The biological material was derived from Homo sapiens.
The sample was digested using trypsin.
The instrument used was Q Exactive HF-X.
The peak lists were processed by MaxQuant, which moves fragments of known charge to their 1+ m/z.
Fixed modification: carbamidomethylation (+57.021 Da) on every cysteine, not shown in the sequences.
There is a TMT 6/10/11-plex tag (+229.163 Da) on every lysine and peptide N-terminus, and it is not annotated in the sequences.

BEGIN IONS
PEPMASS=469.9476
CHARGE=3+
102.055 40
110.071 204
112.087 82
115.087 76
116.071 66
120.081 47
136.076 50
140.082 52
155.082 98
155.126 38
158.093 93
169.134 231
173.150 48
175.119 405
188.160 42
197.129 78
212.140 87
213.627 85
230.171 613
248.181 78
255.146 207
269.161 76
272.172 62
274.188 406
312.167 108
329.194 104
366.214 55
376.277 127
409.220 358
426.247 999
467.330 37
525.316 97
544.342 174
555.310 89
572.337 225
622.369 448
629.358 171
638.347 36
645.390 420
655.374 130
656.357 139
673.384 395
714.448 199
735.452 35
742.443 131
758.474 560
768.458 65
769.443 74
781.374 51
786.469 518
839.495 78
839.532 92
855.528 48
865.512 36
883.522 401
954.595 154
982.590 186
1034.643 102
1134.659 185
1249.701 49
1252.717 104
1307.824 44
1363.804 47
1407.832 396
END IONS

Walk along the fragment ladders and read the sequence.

Precursor: m/z 469.9476; charge: 3+; neutral mass: 1406.821 Da.

y series, read from the C-terminus, beginning at water plus a proton (19.018):
y1 175.119: +156.101 = R
y2 272.172: +97.053 = P
y3 329.194: +57.022 = G
y4 426.247: +97.053 = P
y5 525.316: +99.069 = V
y6 622.369: +97.053 = P
y7 735.452: +113.083 = L/I
What remains between the final y ion and the whole peptide (MH+)? 672.38 = a stretch that the mass alone does not identify

From a start of one proton (1.007), the b ions read from the N-terminal end:
b? 572.337: +571.330 = a gap that could be R + W, after taking off the terminal +229.16
b? 673.384: +101.047 = T
b? 786.469: +113.085 = L/I
b? 883.522: +97.053 = P
b? 982.590: +99.068 = V

These singly charged ions give only part of the sequence: <gap 571.330>TLPVPGPR. Read L as L or I.

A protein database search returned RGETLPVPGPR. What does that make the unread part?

571.330 = [TMT6plex]-RGE (calculated 571.328)
Its calculated mass is 1406.820 Da, and the precursor gives 1406.821.

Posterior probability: 99%
Fragment assignments: 102.055 is Imm-E, 112.087 is Imm-R-NH3, 155.082 is int PG, 158.093 is y1-NH3, 169.134 is int PV-CO, 175.119 is y1, 197.129 is int PV, 213.627 is y4 2+, 230.171 is whole tag, 255.146 is y2-NH3, 272.172 is y2, 312.167 is y3-NH3, 329.194 is y3, 409.220 is y4-NH3, 426.247 is y4, 525.316 is y5, 544.342 is a3, 555.310 is b3-NH3, 572.337 is b3, 622.369 is y6, 645.390 is a4, 655.374 is b4-H2O, 656.357 is b4-NH3, 673.384 is b4, 735.452 is y7, 758.474 is a5, 768.458 is b5-H2O, 769.443 is b5-NH3, 786.469 is b5, 855.528 is a6, 865.512 is b6-H2O, 883.522 is b6, 954.595 is a7, 982.590 is b7, 1407.832 is parent